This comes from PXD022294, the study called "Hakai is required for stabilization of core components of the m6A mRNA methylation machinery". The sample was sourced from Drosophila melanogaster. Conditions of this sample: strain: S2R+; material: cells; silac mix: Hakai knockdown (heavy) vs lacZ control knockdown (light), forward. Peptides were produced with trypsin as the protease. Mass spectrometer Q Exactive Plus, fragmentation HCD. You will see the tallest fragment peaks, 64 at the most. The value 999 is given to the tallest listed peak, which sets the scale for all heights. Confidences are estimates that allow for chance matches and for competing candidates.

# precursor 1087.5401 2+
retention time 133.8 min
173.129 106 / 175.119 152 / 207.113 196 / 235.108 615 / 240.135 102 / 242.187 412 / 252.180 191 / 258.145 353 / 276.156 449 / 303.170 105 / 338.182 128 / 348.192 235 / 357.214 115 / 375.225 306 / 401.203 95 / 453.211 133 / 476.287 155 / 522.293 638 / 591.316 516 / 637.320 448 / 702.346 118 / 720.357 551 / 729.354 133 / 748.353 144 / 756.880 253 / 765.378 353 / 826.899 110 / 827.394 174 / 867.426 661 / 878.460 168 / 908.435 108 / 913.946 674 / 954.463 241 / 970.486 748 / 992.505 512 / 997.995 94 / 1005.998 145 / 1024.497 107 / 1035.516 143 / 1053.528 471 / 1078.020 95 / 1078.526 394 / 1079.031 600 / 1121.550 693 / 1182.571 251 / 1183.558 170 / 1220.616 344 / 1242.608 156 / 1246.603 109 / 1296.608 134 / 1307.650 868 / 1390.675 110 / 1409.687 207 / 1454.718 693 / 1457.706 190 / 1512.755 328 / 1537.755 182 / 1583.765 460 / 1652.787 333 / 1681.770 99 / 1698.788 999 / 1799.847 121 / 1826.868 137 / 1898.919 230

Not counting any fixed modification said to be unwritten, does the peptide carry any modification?
No modification to report.

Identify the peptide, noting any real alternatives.
YALKDEFSVENLQDFVEK
Reliability: 0.99

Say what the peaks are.
207.11 (a2) | 235.11 (b2) | 242.19 (LK internal) | 258.15 (y2-18) | 276.16 (y2) | 348.19 (b3) | 357.21 (y3-18) | 375.23 (y3) | 476.29 (b4) | 522.29 (y4) | 591.32 (b5) | 637.32 (y5) | 702.35 (b6-18) | 720.36 (b6) | 748.35 (y6-17) | 765.38 (y6) | 826.90 (b14^2) | 827.39 (b14^2 iso1) | 867.43 (b7) | 878.46 (y7) | 913.95 (y15^2) | 954.46 (b8) | 970.49 (y16^2) | 992.51 (y8) | 1006.00 (y17^2) | 1035.52 (b9-18) | 1053.53 (b9) | 1078.53 (p-18^2) | 1079.03 (p-17^2) | 1121.55 (y9) | 1182.57 (b10) | 1220.62 (y10) | 1296.61 (b11) | 1307.65 (y11) | 1409.69 (b12) | 1454.72 (y12) | 1537.76 (b13) | 1583.77 (y13) | 1652.79 (b14) | 1681.77 (y14-17) | 1698.79 (y14) | 1799.85 (b15) | 1826.87 (y15) | 1898.92 (b16)